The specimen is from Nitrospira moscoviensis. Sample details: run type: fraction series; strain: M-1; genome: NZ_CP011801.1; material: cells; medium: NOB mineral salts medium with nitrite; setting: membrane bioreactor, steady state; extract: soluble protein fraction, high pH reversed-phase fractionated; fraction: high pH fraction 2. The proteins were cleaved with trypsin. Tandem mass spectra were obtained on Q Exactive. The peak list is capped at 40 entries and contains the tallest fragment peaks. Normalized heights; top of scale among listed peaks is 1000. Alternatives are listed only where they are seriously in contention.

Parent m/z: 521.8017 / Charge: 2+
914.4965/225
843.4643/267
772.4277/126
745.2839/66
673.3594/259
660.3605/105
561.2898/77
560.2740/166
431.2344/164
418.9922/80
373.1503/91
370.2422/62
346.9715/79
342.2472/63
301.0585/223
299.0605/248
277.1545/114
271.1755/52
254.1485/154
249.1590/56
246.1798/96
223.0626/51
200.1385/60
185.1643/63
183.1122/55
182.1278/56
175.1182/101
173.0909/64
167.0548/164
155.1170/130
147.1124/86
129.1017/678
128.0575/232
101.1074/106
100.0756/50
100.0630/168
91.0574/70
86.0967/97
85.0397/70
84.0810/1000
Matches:
- KAAVIEGAQR - confident
Molecular formula: C44H79N15O14; Calculated monoisotopic mass: 1041.5931 Da; Cleavages seen: 7 of 9; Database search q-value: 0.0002; Protein: ATP-dependent zinc metalloprotease FtsH (ftsH, A0A0K2GHB2); Location: 573-582; Species: Nitrospira moscoviensis; Observed mass: 1041.589 Da
Fragment annotation: 84.0810: immonium K-NH3, 86.0967: immonium L/I, 101.1074: a1, 175.1182: y1, 182.1278: b2-H2O, 183.1122: b2-NH3, 200.1385: b2, 254.1485: b3-NH3, 271.1755: b3, 342.2472: a4, 370.2422: b4, 431.2344: y4, 560.2740: y5, 673.3594: y6, 772.4277: y7, 843.4643: y8, 914.4965: y9